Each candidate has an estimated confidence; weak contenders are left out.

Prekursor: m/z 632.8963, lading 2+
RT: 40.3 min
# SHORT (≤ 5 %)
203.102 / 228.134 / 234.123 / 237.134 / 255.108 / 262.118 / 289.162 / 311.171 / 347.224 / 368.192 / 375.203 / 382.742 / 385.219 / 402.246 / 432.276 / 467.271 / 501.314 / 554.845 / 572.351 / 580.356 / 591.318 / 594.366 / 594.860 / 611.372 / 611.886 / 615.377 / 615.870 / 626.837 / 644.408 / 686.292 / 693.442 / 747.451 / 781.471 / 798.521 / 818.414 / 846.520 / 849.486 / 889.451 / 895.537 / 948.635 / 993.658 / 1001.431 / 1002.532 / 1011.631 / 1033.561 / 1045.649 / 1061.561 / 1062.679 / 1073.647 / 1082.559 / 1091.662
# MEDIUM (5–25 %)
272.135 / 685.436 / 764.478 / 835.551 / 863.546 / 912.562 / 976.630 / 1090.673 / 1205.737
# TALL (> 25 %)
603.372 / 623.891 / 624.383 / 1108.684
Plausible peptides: {"RPVNILAVLNR": "99%"}
Modified residues: none | Elemental formula: C56H101N19O14 | Bonds covered: 10 of 10 | Protein match: AAA+ ATPase domain-containing protein (CTHT_0001250, G0RZ07) | Organism: Chaetomium thermophilum | Neutral mass: 1263.778 Da | Order not shown by the fragments: none
What each peak is:
- y2 +NR, 289.16
- y3 +L, 402.25
- y4 +V, 501.31
- y5 +A, 572.35
- y6 +L, 685.44
- y7 +I, 798.52
- y8 +N, 912.56
- y9 +V, 1011.63
- y10 +P, 1108.68
- y10 2+, 554.85
- b4, 467.27
- b5 +I, 580.36
- b6 +L, 693.44
- b6 2+, 347.22
- b7 +A, 764.48
- b7 2+, 382.74
- b8 +V, 863.55
- b8 2+, 432.28
- b9 +L, 976.63
- b10 +N, 1090.67
- y2-NH3, 272.14
- y3-NH3, 385.22
- y8-NH3, 895.54
- y10-NH3, 1091.66
- b2-NH3, 237.13
- b7-NH3, 747.45
- b8-NH3, 846.52
- b10-NH3, 1073.65
- a8, 835.55
- a9, 948.64
- a10, 1062.68
- parent-H2O 2+, 623.89
- parent-NH3 2+, 624.38
- int(NI), 228.13
- int(PVN), 311.17
Another precursor seems to contribute: MHSSVSGVTDYLAVDDAHAITLAR, 4+, precursor 633.07. Ions: y6 644.41, b7 686.29, y7 781.47, b10 1001.43, y10 1082.56

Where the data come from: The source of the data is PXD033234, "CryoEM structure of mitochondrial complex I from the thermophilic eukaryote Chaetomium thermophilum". Sample source (organism): Thermochaetoides thermophila. Conditions of this sample: material: purified mitochondrial complex I. Protease: trypsin. Acquisition: HCD on Orbitrap Fusion Lumos.